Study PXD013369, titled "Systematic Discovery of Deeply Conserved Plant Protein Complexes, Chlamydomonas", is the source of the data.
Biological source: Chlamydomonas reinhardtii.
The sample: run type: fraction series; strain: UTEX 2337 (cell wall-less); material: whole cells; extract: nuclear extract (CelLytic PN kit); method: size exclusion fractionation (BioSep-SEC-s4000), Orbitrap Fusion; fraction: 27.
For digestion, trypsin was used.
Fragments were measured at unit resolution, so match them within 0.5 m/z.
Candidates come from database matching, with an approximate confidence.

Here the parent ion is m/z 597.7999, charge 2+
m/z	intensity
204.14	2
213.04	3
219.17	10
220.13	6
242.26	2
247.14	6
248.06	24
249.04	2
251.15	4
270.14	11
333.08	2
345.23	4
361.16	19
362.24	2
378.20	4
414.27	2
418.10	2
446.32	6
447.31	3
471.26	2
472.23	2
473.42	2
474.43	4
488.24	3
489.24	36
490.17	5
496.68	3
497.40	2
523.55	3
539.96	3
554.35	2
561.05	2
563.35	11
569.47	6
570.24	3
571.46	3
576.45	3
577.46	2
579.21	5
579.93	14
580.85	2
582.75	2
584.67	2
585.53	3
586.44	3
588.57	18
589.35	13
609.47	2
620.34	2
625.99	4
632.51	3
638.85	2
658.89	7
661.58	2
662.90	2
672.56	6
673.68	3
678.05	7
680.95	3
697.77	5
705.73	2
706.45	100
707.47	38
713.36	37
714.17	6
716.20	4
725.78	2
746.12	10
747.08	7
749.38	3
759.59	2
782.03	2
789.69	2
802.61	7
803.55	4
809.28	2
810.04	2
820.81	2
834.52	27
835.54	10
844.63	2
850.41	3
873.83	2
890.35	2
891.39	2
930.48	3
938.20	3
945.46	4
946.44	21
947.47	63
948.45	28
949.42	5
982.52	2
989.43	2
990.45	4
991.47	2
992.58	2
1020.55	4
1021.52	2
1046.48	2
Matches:
1. SC(cam)LQPYTGIR, probability 0.99
Modified residues: carbamidomethylation on C2; Elemental formula: C51H83N15O16S; Calculated monoisotopic mass: 1193.5863 Da; Precursor mass error: -0.9 ppm; Explained intensity: 55%; Cleavages seen: 6 of 9; Measured neutral mass: 1193.585 Da; Residues the ladder does not order: S1-C2, P5-Y6, G8-I9
Interpreted peaks: 706.45 y6 | 947.47 y8 | 707.47 y6 isotope | 489.24 b4 | 948.45 y8 isotope | 834.52 y7 | 248.06 b2 | 361.16 b3 | 588.57 parent-H2O 2+ | 270.14 y2-H2O | 835.54 y7 isotope | 446.32 y4 | 490.17 b4 isotope | 345.23 y3 | 1020.55 b9 | 749.38 b6 | 850.41 b7 | 930.48 y8-NH3 | 362.24 b3 isotope | 333.08 a3 | 1021.52 b9 isotope